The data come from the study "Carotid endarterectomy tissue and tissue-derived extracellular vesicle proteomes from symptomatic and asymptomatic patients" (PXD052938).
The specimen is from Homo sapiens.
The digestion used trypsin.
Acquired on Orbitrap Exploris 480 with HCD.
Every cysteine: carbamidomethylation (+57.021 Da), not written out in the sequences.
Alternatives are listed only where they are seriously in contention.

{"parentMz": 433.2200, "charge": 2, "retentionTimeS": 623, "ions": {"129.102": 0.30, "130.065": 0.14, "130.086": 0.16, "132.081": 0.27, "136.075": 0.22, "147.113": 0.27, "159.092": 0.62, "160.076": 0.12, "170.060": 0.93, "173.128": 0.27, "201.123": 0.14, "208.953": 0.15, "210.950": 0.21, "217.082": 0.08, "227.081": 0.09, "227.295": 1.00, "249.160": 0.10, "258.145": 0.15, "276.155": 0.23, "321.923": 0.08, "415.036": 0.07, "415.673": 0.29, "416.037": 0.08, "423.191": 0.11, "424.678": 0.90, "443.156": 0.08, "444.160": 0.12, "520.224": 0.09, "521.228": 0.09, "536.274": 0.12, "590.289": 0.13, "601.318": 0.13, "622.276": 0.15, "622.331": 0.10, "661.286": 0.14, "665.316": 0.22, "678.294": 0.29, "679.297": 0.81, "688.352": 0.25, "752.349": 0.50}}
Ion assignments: 752.349 (y6); 129.102 (y1-H2O); 147.113 (y1); 173.128 (a2); 688.352 (y6-CH4SO); 276.155 (y2); 665.316 (y5); 130.086 (y1-NH3); 258.145 (y2-H2O); 201.123 (b2); 590.289 (b5); 601.318 (y5-CH4SO); 536.274 (y4); 423.191 (y3)
Match: LSEIM[Oxidation]EK (99%)
PTMs: oxidation on M5; Molecular formula: C36H64N8O14S; Calculated monoisotopic mass: 864.4263 Da; Precursor mass error: -0.9 ppm; Cleavages seen: 6 of 6; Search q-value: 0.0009; Protein: Adenylate kinase isoenzyme 1 (AK1, P00568); Protein positions: 57-63; Taxon: Homo sapiens; Precursor neutral mass: 864.425 Da